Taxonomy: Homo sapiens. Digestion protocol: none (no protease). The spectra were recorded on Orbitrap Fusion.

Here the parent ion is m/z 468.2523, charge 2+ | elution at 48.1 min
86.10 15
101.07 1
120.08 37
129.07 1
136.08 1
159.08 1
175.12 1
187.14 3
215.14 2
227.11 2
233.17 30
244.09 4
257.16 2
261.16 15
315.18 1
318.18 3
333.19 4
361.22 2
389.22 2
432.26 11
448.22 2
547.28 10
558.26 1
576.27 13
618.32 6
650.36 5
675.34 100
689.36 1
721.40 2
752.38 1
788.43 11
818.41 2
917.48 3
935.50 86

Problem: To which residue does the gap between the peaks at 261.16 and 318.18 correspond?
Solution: The spacing comes out at 57.02. That corresponds to glycine (G), residue mass 57.02.

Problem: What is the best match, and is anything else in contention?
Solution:
- FLGADASRV	99%

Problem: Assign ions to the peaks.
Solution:
| m/z | ion |
|---|---|
| 361.22 | y3+ |
| 432.26 | y4+ |
| 547.28 | y5+ |
| 618.32 | y6+ |
| 675.34 | y7+ |
| 788.43 | y8+ |
| 261.16 | b2+ |
| 318.18 | b3+ |
| 389.22 | b4+ |
| 818.41 | b8+ |
| 257.16 | y2-NH3+ |
| 233.17 | a2+ |
| 935.50 | precursor+ |
| 101.07 | int(GA-CO) |
| 129.07 | int(GA) |
| 159.08 | int(AS) |
| 244.09 | int(GAD) |
| 315.18 | int(ASR) |
| 86.10 | immonium L/I |
| 120.08 | immonium F |